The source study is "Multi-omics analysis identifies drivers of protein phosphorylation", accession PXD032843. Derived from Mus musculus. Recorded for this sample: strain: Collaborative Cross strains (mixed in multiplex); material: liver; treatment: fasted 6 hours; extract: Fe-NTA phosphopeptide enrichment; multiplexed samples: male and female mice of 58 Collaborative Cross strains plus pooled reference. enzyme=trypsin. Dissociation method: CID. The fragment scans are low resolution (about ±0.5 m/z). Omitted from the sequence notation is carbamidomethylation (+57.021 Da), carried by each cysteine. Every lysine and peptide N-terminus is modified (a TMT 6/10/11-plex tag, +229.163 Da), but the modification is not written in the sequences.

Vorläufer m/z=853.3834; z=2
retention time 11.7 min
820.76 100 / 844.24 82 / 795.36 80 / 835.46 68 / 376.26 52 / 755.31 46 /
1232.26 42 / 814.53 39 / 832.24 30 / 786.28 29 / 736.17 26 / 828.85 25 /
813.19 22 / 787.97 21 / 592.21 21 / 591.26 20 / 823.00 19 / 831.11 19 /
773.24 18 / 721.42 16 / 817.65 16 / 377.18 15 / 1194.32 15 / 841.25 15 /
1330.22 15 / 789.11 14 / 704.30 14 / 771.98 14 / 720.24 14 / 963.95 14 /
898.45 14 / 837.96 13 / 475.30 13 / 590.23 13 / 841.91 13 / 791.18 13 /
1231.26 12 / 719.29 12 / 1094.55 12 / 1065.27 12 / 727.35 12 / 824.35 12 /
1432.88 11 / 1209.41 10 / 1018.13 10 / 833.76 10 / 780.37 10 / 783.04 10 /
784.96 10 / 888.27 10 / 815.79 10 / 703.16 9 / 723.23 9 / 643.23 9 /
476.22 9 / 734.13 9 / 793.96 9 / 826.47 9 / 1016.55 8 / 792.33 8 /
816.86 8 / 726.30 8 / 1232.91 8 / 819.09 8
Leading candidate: S[+79.9663]DESGAEETDK
Confidence: moderate
Close rivals: SDES[+79.9663]GAEETDK [very low]
Organism: Mus musculus; Neutral mass: 1704.752 Da
Peaks accounted for (first sequence): 376.26 is y1, 377.18 is y1 isotope, 592.21 is y3, 704.30 is y4-NH3, 721.42 is y4, 844.24 is parent-H2O++, 1065.27 is y8, 1194.32 is y9, 1232.26 is b10-H3PO4, 1330.22 is b10